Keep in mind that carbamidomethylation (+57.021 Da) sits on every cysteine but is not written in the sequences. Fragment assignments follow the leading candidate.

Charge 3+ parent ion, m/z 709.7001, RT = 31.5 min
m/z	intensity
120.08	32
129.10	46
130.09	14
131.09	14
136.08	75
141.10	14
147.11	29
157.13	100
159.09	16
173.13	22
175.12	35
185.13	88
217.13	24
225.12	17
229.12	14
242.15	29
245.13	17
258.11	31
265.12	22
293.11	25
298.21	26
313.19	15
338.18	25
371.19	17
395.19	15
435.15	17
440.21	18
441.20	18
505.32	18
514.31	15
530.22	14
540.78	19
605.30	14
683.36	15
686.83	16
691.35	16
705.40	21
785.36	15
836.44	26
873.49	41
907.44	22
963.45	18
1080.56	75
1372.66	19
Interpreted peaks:
* 147.11 = y1 +K
* 505.32 = y4 +VMK
* 705.40 = y6 +AE
* 836.44 = y7 +M
* 1080.56 = y9 +PF
* 540.78 = y9^2+
* 1372.66 = y11 +YE
* 686.83 = y11^2+
* 185.13 = b2 +AL
* 298.21 = b3 +I
* 129.10 = y1-H2O
* 130.09 = y1-NH3
* 157.13 = a2
* 217.13 = int. PF-CO
* 229.12 = int. EV
* 242.15 = int. IQ
* 245.13 = int. PF
* 258.11 = int. QE
* 265.12 = int. YE-CO
* 293.11 = int. YE
* 371.19 = int. IQE
* 120.08 = imm F
* 136.08 = imm Y
Proposed peptide: ALIQESIYEPFMAEVMKK
Confidence: high
Formula: C97H155N21O28S2 | Monoisotopic mass: 2126.0792 Da | Error: -0.3 ppm | Explained intensity: 66% | Bonds covered: 8 of 17 | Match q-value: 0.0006 | Residues whose order the peaks leave open: A1-L2, Q4-I7, Y8-E9, P10-F11, A13-E14, V15-K17

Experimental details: Experimental condition: material: biological traces on historical clothing; extract: SDS-PAGE single band, trypsin digest. Enzyme: trypsin. Recorded on Orbitrap Astral.